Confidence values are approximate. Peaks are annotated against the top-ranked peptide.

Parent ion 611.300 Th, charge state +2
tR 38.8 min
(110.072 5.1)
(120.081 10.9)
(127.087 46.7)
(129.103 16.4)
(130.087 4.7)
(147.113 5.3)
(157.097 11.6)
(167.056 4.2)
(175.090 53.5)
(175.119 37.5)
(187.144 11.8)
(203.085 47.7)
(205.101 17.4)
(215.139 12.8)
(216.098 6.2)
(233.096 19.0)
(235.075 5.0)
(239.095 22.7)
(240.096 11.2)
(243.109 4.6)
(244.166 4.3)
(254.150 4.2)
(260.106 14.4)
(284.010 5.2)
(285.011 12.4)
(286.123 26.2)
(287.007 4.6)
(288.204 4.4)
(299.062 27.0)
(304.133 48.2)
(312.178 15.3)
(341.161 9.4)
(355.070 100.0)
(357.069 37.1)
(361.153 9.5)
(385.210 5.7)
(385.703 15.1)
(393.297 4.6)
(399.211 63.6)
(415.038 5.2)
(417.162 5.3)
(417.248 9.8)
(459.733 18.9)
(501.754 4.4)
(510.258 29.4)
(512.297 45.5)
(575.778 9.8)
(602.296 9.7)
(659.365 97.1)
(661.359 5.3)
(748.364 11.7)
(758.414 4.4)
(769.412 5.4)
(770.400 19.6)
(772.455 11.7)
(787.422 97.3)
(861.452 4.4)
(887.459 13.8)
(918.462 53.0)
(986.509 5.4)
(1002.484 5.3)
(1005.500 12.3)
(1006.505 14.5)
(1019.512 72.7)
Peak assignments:
mz,ion
175.119,y1+ +R
312.178,y2+ +H
399.211,y3+ +S
512.297,y4+ +I
659.365,y5+ +F
787.422,y6+ +Q
918.462,y7+ +M
459.733,y7++
1019.512,y8+ +T
510.258,y8++
575.778,y9++ +M
203.085,b2+ +AM
304.133,b3+ +T
769.412,y6-H2O+
770.400,y6-NH3+
385.210,y6-H2O++
385.703,y6-NH3++
1002.484,y8-NH3+
286.123,b3-H2O+
417.162,b4-H2O+
175.090,a2+
602.296,precursor-H2O++
205.101,int MT-CO
233.096,int MT
260.106,int MQ
361.153,int TMQ
110.072,H immonium
120.081,F immonium
Sequence: AMTMQFISHR, probability 0.99
Modified residues: none | Share of listed intensity explained: 64% | Bonds covered: 9 of 9 | Taxon: Homo sapiens | Precursor neutral mass: 1220.585 Da | Order taken from the database: none

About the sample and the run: In terms of species, the sample is from Homo sapiens. Precursor fragmentation: HCD.